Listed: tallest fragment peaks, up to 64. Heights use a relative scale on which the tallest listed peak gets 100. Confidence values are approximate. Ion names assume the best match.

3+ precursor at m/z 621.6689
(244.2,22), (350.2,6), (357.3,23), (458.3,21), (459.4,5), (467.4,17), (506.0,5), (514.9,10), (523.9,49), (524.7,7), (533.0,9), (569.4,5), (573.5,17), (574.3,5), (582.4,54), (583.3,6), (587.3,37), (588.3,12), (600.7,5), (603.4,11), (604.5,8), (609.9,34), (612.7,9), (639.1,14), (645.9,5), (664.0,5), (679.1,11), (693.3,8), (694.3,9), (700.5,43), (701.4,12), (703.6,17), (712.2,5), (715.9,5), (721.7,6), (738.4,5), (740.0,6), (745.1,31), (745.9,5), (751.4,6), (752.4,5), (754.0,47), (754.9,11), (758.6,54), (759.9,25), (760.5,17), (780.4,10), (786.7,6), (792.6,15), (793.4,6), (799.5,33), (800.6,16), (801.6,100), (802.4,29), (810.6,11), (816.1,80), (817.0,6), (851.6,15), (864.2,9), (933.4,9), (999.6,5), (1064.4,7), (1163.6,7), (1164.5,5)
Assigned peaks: b15-H2O++ = 801.6; b11++ = 582.4; b10-H2O++ = 523.9; b14++ = 754.0; y6 = 700.5; y5 = 587.3; y7 = 799.5; b14-H2O++ = 745.1; y3 = 357.3; y2 = 244.2; y4 = 458.3; b11-H2O++ = 573.5; b13++ = 703.6; b9-H2O++ = 467.4; y7 isotope = 800.6; b12++ = 639.1; y6 isotope = 701.4; y5 isotope = 588.3; b15++ = 810.6; b6-NH3 = 603.4; b13-H2O++ = 694.3; b9-H2O = 933.4; b10++ = 533.0; b10 = 1064.4; b11 = 1163.6; b7 = 751.4; y15++ = 786.7; y9 = 999.6; y5-H2O = 569.4; y4 isotope = 459.4; b11 isotope = 1164.5
Top candidate: QYGEAAMLSLVLETLPK (0.99)
Mods: none | Chemical formula: C84H139N19O26S | Measured neutral mass: 1861.985 Da | Stretches of unproven order: Q1-Y2, G3-M7, S9-L10, P16-K17

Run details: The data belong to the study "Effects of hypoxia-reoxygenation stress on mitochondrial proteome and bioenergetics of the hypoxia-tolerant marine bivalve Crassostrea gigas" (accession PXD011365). The sample analysed here came from Magallana gigas. Sample conditions: material: gill mitochondria; extract: phosphoprotein-enriched mitochondrial proteins. Digested with trypsin. Fragments were measured at unit resolution, so match them within 0.5 m/z.